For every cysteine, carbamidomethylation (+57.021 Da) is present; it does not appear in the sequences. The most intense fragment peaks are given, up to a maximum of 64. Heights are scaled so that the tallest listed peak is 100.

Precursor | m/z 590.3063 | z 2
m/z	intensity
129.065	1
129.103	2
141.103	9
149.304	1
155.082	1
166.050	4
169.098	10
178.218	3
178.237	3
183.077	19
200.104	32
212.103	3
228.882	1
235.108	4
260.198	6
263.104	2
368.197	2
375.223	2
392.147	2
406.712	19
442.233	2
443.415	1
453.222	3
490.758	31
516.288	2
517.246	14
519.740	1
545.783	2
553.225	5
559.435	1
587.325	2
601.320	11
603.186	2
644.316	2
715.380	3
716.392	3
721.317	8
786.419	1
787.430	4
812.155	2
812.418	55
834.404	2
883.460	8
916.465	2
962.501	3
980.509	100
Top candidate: AQPAPNPEDLK, firm, 99%
Modified residues: none; Chemical formula: C51H82N14O18; Explained intensity: 81%; Backbone bonds with an ion: 6 of 10; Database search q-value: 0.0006; Source protein: Alpha-2-macroglobulin (A2M, Q7SIH1); Location: 1256-1266; Measured neutral mass: 1178.598 Da; Peptide ends: one end was not made by the enzyme; Order taken from the database: A1-Q2, P5-N6, P7-E8, L10-K11
Peaks accounted for:
y1-H2O: 129.103
internal PA-CO: 141.103
internal PA: 169.098
b2-NH3: 183.077
b2: 200.104
internal PN: 212.103
y2: 260.198
b4: 368.197
y3: 375.223
y7++: 406.712
y8++: 442.233
y9++: 490.758
y10-H2O++: 545.783
internal PNPED: 553.225
y5: 601.320
y7: 812.418
y8: 883.460
y9-H2O: 962.501
y9: 980.509

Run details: Organism(s): Mus musculus. Conditions of this sample: strain: MIN6; material: small extracellular vesicles from beta cells; treatment: pro-inflammatory cytokines. The proteins underwent trypsin digestion. Acquisition: HCD on Orbitrap Fusion Lumos.